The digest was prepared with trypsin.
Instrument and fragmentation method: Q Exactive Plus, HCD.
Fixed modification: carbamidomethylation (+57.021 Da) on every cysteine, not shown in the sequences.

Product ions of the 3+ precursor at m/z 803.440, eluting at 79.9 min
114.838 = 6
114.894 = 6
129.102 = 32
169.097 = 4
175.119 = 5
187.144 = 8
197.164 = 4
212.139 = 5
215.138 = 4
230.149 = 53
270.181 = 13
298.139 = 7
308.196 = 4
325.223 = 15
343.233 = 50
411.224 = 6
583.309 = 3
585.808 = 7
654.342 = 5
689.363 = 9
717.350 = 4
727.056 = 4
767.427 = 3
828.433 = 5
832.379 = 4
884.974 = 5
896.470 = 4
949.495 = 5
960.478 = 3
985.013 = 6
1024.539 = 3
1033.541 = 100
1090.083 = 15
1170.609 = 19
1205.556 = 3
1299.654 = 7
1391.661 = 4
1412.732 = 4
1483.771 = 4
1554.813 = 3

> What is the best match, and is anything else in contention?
{"TKIPAELTAALEPIKDNEEAVR": "99%"}

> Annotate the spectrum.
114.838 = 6 ?
114.894 = 6 ?
129.102 = 32 ?
169.097 = 4 int. PA
175.119 = 5 y1
187.144 = 8 int. LT-CO
197.164 = 4 ?
212.139 = 5 b2-H2O
215.138 = 4 int. LT
230.149 = 53 b2
270.181 = 13 ?
298.139 = 7 int. PAE
308.196 = 4 ?
325.223 = 15 b3-H2O
343.233 = 50 b3
411.224 = 6 int. IPAE
583.309 = 3 int. PAELTA
585.808 = 7 y10++
654.342 = 5 ?
689.363 = 9 y19+++
717.350 = 4 y6
727.056 = 4 y20+++
767.427 = 3 ?
828.433 = 5 y15++
832.379 = 4 y7
884.974 = 5 y16++
896.470 = 4 ?
949.495 = 5 y17++
960.478 = 3 y8
985.013 = 6 y18++
1024.539 = 3 y19-H2O++
1033.541 = 100 y19++
1090.083 = 15 y20++
1170.609 = 19 y10
1205.556 = 3 ?
1299.654 = 7 y11
1391.661 = 4 ?
1412.732 = 4 y12
1483.771 = 4 y13
1554.813 = 3 y14